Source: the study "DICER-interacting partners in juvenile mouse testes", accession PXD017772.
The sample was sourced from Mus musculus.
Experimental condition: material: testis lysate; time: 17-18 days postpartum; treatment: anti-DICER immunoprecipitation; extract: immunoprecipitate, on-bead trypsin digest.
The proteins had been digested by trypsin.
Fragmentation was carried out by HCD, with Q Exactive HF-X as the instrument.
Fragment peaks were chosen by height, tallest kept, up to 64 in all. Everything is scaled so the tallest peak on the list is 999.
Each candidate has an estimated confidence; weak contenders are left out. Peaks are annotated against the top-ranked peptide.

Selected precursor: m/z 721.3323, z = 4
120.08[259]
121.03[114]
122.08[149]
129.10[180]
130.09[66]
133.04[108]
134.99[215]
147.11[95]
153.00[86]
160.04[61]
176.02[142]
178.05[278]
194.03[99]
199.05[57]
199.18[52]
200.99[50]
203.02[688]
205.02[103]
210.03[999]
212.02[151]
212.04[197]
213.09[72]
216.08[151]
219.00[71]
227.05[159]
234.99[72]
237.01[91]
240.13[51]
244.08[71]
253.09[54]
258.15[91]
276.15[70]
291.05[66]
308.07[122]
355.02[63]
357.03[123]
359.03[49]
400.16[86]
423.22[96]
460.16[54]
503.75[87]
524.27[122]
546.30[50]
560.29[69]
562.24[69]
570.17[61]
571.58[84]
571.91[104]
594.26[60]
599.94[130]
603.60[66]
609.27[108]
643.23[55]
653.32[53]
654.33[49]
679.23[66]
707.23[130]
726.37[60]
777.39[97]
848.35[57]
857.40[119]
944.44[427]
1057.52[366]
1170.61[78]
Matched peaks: 147.11 y1, 276.15 y2, 423.22 y3, 524.27 y4, 653.32 y5, 857.40 y7, 944.44 y8, 1057.52 y9, 1170.61 y10, 654.33 y11 2+, 308.07 b2, 570.17 b4, 707.23 b5, 460.16 b7 2+, 571.58 b14 3+, 609.27 b15 3+, 129.10 y1-H2O, 130.09 y1-NH3, 258.15 y2-H2O, 244.08 b2-CH4SO, 643.23 b5-CH4SO, 848.35 b14-NH3 2+, 133.04 a1, 679.23 a5, 400.16 FDH internal, 120.08 immonium F, 571.91 b14 3+ M+1
Putative IDs:
1) C(cam)M(ox)FDHPDAEKTLNHLISGFETFEK	firm, 99%
Modified residues: carbamidomethylation on C1 and oxidation on M2 | Theoretical neutral mass: 2881.3051 Da | Matched intensity: 38% | Bond coverage: 14 of 23 | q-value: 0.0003 | Precursor neutral mass: 2881.300 Da | Order not fixed by the main ion series: C1-M2, F3-D4, P6-D7, A8-N13, G18-F19